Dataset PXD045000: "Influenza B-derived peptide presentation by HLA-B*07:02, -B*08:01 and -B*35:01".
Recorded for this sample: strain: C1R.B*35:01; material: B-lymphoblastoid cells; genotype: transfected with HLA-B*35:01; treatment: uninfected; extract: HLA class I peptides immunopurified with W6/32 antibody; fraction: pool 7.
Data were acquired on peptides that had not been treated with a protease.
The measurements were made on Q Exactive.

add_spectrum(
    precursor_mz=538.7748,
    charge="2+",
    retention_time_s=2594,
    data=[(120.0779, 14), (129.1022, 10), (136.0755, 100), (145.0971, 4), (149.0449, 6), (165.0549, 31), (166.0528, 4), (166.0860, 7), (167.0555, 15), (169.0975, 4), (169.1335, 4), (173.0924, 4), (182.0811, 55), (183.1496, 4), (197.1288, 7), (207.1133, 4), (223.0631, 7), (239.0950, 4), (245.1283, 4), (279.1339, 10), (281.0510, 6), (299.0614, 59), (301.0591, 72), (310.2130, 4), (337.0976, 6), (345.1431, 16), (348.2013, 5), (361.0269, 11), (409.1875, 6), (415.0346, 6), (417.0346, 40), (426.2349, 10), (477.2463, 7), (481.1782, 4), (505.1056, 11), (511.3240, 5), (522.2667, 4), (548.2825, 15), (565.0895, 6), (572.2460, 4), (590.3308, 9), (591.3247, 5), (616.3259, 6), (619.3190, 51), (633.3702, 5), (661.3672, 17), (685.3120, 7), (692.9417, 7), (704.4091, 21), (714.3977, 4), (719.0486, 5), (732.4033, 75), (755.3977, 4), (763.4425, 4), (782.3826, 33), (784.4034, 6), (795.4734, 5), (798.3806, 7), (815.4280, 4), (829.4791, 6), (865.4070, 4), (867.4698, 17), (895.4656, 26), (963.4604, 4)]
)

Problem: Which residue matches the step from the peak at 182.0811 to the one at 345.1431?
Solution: The residue mass of tyrosine (Y) is 163.0633, which matches the gap of 163.0620.

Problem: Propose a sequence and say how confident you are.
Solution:
#1 LPLHEAAYY	98%

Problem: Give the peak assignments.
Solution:
182.0811: y1
345.1431: y2
963.4604: y8
590.3308: b5
661.3672: b6
732.4033: b7
895.4656: b8
714.3977: b7-H2O
183.1496: a2
633.3702: a6
704.4091: a7
867.4698: a8
348.2013: internal PLH
477.2463: internal PLHE
548.2825: internal PLHEA
619.3190: internal PLHEAA
136.0755: imm(Y)

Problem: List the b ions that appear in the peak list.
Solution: b5, b6, b7 and b8.

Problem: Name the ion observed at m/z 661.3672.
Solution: The signal at m/z 661.3672 corresponds to b6, namely the first 6 residues (LPLHEA), charge 1+.